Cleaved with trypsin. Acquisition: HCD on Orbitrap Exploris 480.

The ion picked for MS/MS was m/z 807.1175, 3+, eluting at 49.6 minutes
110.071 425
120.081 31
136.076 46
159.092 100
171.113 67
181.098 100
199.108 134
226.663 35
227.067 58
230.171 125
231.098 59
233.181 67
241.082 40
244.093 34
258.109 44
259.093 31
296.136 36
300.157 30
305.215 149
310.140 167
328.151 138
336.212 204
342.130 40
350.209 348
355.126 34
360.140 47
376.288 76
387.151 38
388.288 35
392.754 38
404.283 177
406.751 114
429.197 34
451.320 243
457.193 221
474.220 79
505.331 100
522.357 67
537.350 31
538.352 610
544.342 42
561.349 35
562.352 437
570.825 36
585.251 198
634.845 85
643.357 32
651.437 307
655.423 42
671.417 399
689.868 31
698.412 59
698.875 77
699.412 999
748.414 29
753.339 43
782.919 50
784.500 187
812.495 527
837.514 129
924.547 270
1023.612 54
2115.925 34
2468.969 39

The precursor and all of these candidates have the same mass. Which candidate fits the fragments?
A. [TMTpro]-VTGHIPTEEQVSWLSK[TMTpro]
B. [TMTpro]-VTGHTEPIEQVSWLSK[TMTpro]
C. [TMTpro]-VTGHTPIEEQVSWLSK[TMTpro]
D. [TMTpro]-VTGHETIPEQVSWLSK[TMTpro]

A, i.e. [TMTpro]-VTGHIPTEEQVSWLSK[TMTpro].

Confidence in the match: very high
Marked peaks:
451.320,y1 +K[TMTpro]
538.352,y2 +S
651.437,y3 +L
837.514,y4 +W
924.547,y5 +S
1023.612,y6 +V
404.283,b1 +[TMTpro]-V
505.331,b2 +T
562.352,b3 +G
699.412,b4 +H
350.209,b4²⁺
812.495,b5 +I
406.751,b5²⁺
634.845,b9²⁺
698.875,b10²⁺ +Q
748.414,b11²⁺ +V
544.342,b3-H2O
689.868,b10-H2O²⁺
782.919,b12-H2O²⁺
376.288,a1
671.417,a4
784.500,a5
171.113,internal PT-CO
181.098,internal PT-H2O
199.108,internal PT
231.098,internal TE
241.082,internal EE-H2O
258.109,internal EQ
259.093,internal EE
296.136,internal TGH
310.140,internal PTE-H2O
328.151,internal PTE
342.130,internal TEE-H2O
360.140,internal TEE
387.151,internal EEQ
457.193,internal PTEE
585.251,internal PTEEQ
110.071,H immonium
159.092,W immonium
305.215,intact tag